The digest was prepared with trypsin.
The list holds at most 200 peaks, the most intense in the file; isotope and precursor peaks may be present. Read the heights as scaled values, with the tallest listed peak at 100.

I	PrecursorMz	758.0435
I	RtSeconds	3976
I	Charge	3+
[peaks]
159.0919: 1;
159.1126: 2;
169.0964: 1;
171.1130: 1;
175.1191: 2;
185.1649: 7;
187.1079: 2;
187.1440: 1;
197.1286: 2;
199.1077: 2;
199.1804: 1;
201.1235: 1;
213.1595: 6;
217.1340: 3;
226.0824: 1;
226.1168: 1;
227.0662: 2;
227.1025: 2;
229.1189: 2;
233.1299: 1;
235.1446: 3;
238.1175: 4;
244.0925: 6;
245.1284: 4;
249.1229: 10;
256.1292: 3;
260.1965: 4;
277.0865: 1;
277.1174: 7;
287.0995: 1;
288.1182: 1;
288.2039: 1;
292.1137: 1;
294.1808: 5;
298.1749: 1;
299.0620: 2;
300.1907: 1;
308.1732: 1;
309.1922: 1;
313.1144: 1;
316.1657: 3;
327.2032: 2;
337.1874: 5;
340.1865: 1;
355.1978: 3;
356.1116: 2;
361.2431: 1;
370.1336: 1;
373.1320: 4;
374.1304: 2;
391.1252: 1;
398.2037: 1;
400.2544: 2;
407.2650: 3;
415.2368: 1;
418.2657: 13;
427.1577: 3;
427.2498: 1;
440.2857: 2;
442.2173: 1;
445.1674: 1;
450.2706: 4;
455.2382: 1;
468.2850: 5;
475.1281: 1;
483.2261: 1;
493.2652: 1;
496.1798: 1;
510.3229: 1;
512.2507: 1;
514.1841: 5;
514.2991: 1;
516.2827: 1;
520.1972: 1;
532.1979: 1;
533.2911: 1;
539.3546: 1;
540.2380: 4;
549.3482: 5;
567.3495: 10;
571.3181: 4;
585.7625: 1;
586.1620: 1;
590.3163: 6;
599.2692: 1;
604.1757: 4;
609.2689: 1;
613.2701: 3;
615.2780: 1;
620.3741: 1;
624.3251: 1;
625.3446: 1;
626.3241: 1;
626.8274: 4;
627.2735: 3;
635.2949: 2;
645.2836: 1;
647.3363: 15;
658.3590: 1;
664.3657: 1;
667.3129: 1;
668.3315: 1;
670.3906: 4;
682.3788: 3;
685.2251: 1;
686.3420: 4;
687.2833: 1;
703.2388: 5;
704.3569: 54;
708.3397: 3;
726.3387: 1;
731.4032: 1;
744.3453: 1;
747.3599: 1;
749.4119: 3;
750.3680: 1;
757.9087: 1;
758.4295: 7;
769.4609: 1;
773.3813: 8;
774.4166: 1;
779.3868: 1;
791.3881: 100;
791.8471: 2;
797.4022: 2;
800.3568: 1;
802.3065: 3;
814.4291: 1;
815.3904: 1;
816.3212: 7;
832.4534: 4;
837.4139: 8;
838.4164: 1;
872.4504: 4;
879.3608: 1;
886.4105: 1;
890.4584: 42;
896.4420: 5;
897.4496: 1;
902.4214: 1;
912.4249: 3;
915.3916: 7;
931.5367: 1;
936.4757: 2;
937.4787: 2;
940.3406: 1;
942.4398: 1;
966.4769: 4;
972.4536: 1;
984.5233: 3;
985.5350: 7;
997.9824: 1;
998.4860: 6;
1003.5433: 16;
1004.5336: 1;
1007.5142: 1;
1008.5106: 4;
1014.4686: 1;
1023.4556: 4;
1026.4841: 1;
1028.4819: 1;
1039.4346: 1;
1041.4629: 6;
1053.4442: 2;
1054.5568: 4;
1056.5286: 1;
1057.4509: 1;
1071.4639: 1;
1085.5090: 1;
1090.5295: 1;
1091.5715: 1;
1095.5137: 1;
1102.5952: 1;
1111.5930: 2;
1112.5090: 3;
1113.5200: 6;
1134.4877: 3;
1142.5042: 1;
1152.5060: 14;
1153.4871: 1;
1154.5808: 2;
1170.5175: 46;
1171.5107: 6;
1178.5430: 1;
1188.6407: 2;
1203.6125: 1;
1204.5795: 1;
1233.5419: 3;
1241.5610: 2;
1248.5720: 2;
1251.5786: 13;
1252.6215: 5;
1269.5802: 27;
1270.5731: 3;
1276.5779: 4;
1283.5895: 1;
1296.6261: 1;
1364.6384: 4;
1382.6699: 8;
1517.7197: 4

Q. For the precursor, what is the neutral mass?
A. By the relation M = (m/z − 1.00728) × 3, M is 2271.109 Da.

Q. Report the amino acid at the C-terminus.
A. K, that is, lysine.

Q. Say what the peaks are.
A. 260.1965 (y2 +IK), 361.2431 (y3 +T), 418.2657 (y4 +G), 533.2911 (y5 +D), 590.3163 (y6 +G), 647.3363 (y7 +G), 704.3569 (y8 +G), 791.3881 (y9 +S), 890.4584 (y10 +V), 1003.5433 (y11 +L), 256.1292 (b3 +GPT), 355.1978 (b4 +V), 468.2850 (b5 +L), 567.3495 (b6 +V), 682.3788 (b7 +D), 797.4022 (b8 +D), 912.4249 (b9 +D), 1170.5175 (b11 +EE), 1269.5802 (b12 +V), 1382.6699 (b13 +L), 400.2544 (y4-18), 201.1235 (y4-17^2), 686.3420 (y8-18), 773.3813 (y9-18), 872.4504 (y10-18), 985.5350 (y11-18), 493.2652 (y11-18^2), 238.1175 (b3-18), 337.1874 (b4-18), 450.2706 (b5-18), 664.3657 (b7-18), 779.3868 (b8-18), 1023.4556 (b10-18), 1152.5060 (b11-18), 1251.5786 (b12-18), 327.2032 (a4), 440.2857 (a5), 539.3546 (a6), 159.1126 (int(VS-28)), 169.0964 (int(VS-18)), 171.1130 (int(PT-28)), 185.1649 (int(VL-28)), 187.1079 (int(VS)), 199.1077 (int(PT)), 213.1595 (int(VL)), 229.1189 (int(EV)), 287.0995 (int(GGGD)), 298.1749 (int(PTV)), 300.1907 (int(LVS)), 475.1281 (int(DDDE)), 1171.5107 (b11 iso1), 1270.5731 (b12 iso1)

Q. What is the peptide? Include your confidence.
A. GPTVLVDDDEEVLVSGGGDGTIK
How sure: 99%

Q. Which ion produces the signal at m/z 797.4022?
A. That peak, m/z 797.4022, is b8: the first 8 residues (GPTVLVDD), charge 1+.

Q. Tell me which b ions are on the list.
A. b3, b4, b5, b6, b7, b8, b9, b11, b12 and b13.

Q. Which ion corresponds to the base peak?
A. That's y9 at m/z 791.3881, in other words the last 9 residues (SGGGDGTIK), charge 1+.

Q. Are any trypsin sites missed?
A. The peptide contains none.